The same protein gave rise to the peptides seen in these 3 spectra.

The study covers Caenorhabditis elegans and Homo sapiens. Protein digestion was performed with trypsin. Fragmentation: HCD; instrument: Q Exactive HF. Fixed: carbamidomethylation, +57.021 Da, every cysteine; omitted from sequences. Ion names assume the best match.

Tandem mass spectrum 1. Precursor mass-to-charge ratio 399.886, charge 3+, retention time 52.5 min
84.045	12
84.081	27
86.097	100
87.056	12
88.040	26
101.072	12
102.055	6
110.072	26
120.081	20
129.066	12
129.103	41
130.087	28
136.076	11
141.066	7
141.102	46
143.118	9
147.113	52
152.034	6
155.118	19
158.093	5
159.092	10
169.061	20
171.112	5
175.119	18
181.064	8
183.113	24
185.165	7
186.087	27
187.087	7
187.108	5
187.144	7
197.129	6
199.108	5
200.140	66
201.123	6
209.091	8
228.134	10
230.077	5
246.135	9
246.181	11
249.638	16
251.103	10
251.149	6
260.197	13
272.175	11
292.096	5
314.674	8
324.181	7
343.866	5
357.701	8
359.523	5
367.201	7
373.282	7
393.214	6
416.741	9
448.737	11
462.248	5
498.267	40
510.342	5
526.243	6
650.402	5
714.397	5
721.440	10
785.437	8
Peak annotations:
147.113: y1
260.197: y2
373.282: y3
187.144: y3²⁺
510.342: y4
714.397: y6
357.701: y6²⁺
785.437: y7
228.134: b2
129.103: y1-H2O
130.087: y1-NH3
650.402: y6-CH4SO
721.440: y7-CH4SO
448.737: y8-NH3²⁺
87.056: a1
200.140: a2
84.045: imm. Q-NH3
84.081: imm. K-NH3
86.097: imm. L/I
101.072: imm. Q
110.072: imm. H
Match: NLGQAGM[+15.9949]HLLK - 99%

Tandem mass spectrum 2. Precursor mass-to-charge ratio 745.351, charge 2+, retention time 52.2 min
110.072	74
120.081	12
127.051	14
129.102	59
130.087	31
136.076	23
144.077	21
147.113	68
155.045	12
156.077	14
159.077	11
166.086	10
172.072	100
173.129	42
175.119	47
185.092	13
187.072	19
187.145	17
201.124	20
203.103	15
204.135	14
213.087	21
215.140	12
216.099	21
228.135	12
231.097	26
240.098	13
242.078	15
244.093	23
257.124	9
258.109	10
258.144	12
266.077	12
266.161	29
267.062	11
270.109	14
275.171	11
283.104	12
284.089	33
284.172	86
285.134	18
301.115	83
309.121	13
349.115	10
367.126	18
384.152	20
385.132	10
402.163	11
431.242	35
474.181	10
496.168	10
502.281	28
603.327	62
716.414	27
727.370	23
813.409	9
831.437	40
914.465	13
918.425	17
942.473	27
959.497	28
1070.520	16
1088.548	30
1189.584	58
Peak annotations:
147.113: y1
284.172: y2
431.242: y3
502.281: y4
603.327: y5
716.414: y6
831.437: y7
959.497: y8
1088.548: y9
1189.584: y10
172.072: b2
301.115: b3
402.163: b4
129.102: y1-H2O
130.087: y1-NH3
266.161: y2-H2O
942.473: y8-NH3
1070.520: y9-H2O
155.045: b2-NH3
283.104: b3-H2O
284.089: b3-NH3
384.152: b4-H2O
385.132: b4-NH3
144.077: a2
159.077: internal GE-CO
187.072: internal GE
187.145: internal IT-CO
203.103: internal ET-CO
213.087: internal ET-H2O
215.140: internal IT
216.099: internal QD-CO
231.097: internal ET
240.098: internal EQ-H2O
244.093: internal QD
258.109: internal EQ
285.134: internal FH
474.181: internal TEQD
110.072: imm. H
120.081: imm. F
Match: NGETEQDITAFHK - 99%

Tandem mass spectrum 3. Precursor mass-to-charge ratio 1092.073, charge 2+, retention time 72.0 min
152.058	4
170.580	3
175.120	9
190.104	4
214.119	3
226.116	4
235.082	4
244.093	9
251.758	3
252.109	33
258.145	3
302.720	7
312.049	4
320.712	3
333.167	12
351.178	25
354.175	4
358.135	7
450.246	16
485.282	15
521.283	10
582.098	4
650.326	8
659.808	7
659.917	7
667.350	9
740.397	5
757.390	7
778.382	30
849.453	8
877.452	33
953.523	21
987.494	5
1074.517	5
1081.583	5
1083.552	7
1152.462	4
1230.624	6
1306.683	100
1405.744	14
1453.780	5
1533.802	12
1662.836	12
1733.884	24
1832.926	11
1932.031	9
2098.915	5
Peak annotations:
175.120: y1
485.282: y5
757.390: y8
953.523: y10
1081.583: y11
1306.683: y13
1405.744: y14
1533.802: y15
1662.836: y16
1733.884: y17
1932.031: y19
252.109: b2
351.178: b3
450.246: b4
521.283: b5
650.326: b6
778.382: b7
877.452: b8
1230.624: b11
235.082: b2-NH3
333.167: b3-H2O
849.453: a8
1083.552: prec-NH3²⁺
214.119: internal NV
226.116: internal PQ
354.175: internal PQQ
Match: HNVVAEQVPQQPVNSAPGGVR - 99%

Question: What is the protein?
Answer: SH3 domain-containing protein (CELE_F49E2.2, A6ZJ46, Caenorhabditis elegans).

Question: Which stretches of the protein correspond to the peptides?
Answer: NLGQAGMHLLK (92-102), NGETEQDITAFHK (197-209), HNVVAEQVPQQPVNSAPGGVR (397-417).

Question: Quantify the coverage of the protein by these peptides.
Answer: Coverage: 45 of 576 residues, 8%.